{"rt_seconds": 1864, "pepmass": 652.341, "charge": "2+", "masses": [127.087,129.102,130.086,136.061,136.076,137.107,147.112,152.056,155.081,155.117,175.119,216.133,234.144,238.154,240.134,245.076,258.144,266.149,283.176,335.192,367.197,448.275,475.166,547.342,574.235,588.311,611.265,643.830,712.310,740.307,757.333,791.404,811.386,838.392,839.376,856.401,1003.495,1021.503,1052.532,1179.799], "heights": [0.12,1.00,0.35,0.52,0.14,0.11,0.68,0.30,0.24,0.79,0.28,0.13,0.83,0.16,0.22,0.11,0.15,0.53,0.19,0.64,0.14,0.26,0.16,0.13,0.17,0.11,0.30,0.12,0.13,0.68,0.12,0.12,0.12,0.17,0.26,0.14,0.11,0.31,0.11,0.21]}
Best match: (+26)-QKTEDEVLTSK, 60%; anything else, 40%
Neutral mass: 1302.667 Da
Ion assignments:
y1: 147.11
y2: 234.14
y3: 335.19
y4: 448.28
y5: 547.34
y7: 791.40
y9: 1021.50
b1: 155.08
b2: 283.18
b6: 757.33
b7: 856.40
y1-H2O: 129.10
y1-NH3: 130.09
y2-H2O: 216.13
y9-H2O: 1003.50
b2-NH3: 266.15
b3-NH3: 367.20
b5-NH3: 611.27
b6-NH3: 740.31
b7-H2O: 838.39
b7-NH3: 839.38
a1: 127.09
prec-NH3++: 643.83
int ED: 245.08
int TEDE: 475.17

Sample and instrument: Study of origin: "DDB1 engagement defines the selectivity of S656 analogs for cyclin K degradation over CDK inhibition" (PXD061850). Material from Homo sapiens was analysed. The study characterises S656, a molecular glue degrader that drives CRL4-dependent degradation of cyclin K, found in a phenotypic screen of primary acute myeloid leukemia specimens. Whole-proteome mass spectrometry compared OCI-AML5 cells treated for 5 hours with 8 µM S656 or DMSO vehicle in biological triplicate. Experimental condition: strain: OCI-AML5; material: cells. enzyme=trypsin. Note that the data were acquired on Q Exactive HF with HCD fragmentation.